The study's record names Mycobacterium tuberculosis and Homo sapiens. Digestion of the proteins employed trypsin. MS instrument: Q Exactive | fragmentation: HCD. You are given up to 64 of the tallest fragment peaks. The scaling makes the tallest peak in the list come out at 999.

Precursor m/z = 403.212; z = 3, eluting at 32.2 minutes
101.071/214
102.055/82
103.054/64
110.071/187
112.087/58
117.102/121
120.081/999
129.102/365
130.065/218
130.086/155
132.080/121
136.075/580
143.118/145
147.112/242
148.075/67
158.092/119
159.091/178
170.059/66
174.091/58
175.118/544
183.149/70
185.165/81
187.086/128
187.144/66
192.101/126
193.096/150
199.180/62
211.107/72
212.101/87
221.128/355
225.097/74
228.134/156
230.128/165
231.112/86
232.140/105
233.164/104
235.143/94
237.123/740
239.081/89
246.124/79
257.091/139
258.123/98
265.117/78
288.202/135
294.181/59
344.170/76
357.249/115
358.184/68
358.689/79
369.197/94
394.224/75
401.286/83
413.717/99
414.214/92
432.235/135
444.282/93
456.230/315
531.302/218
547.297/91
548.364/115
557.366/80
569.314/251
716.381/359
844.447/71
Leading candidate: TYVQFLSHGR
Est. probability: 0.99
Modifications: none; Elemental formula: C55H82N16O15; Backbone bonds with an ion: 8 of 9; Protein match: Myeloid-associated differentiation marker (MYADM, Q96S97); Location: 123-132; Peptide ends: one end was not made by the enzyme; Order not fixed by the main ion series: T1-Y2
Marked peaks:
175.118 y1
232.140 y2
369.197 y3
456.230 y4
569.314 y5
716.381 y6
844.447 y7
265.117 b2
158.092 y1-NH3
413.717 y7-H2O++
414.214 y7-NH3++
237.123 a2
225.097 internal SH
228.134 internal VQ
101.071 imm Q
110.071 imm H
112.087 imm R-NH3
120.081 imm F
136.075 imm Y